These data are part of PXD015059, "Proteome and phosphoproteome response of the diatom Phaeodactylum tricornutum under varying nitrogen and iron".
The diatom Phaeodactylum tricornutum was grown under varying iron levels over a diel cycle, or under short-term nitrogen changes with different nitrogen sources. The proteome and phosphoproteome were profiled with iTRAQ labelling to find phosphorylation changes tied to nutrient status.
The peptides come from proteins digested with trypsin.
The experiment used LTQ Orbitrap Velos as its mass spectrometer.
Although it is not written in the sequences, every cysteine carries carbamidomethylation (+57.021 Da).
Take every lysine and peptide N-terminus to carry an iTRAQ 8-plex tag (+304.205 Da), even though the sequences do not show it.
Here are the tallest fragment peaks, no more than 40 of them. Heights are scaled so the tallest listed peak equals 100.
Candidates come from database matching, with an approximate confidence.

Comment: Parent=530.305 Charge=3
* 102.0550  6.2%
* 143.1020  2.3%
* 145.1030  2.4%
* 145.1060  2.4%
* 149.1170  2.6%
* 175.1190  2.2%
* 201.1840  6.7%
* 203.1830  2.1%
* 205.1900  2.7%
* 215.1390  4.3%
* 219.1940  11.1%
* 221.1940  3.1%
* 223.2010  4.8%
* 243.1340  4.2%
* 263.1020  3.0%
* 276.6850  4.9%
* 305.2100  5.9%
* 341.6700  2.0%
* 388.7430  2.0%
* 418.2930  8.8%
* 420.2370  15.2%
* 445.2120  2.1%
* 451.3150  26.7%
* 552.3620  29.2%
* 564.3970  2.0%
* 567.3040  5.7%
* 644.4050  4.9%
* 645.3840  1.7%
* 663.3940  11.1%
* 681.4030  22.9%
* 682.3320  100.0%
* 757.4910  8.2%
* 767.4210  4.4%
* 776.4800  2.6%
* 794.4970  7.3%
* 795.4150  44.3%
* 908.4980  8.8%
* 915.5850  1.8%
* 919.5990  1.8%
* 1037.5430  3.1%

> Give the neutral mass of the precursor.
Taking the proton mass 1.00728 off the m/z and then multiplying by 3 gives 1587.893 Da.

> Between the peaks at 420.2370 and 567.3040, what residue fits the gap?
Between the peaks lies a gap of 147.0670, matching phenylalanine (F), for which the residue mass is 147.0684.

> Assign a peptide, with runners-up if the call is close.
DFDILETK
Match confidence: very high
Runners-up: none close

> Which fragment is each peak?
102.0550 [immonium E], 215.1390 [int LE-CO], 243.1340 [int LE], 263.1020 [int FD], 276.6850 [y2++], 305.2100 [whole tag], 388.7430 [y4-H2O++], 420.2370 [b1+], 451.3150 [y1+], 552.3620 [y2+], 567.3040 [b2+], 663.3940 [y3-H2O+], 681.4030 [y3+], 682.3320 [b3+], 767.4210 [a4+], 776.4800 [y4-H2O+], 795.4150 [b4+], 908.4980 [b5+], 1037.5430 [b6+]